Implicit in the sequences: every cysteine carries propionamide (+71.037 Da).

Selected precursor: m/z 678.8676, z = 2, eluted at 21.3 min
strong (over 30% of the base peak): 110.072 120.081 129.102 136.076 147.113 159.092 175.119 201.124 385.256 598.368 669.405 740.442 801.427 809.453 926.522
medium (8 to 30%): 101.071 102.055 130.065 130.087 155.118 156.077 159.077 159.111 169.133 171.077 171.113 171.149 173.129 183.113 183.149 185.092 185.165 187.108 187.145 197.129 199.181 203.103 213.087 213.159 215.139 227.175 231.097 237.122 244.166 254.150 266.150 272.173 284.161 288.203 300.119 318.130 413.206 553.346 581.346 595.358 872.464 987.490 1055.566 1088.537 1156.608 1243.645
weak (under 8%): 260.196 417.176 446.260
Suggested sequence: ISTEWAAPNVLR (almost certain, 99%)
PTMs: none; Chemical formula: C61H97N17O18; Cleavages seen: 9 of 11; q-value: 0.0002; Source protein: Methanethiol oxidase (SELENBP1, Q13228); Observed mass: 1355.721 Da; Order taken from the database: P8-V10
Peak assignments:
imm. E	102.055
imm. W	159.092
a2	173.129
y1	175.119
b2-H2O	183.113
VL-CO internal	185.165
b2	201.124
TE-CO internal	203.103
TE-H2O internal	213.087
VL internal	213.159
TE internal	231.097
b3-H2O	284.161
y2	288.203
STE-H2O internal	300.119
STE internal	318.130
b4-H2O	413.206
TEW internal	417.176
y5-NH3	581.346
y5	598.368
y6	669.405
y7	740.442
y8	926.522
y9	1055.566
y10	1156.608
y11	1243.645

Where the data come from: organism=Homo sapiens. Enzyme used for proteolysis: trypsin. MS instrument: Q Exactive | fragmentation: HCD.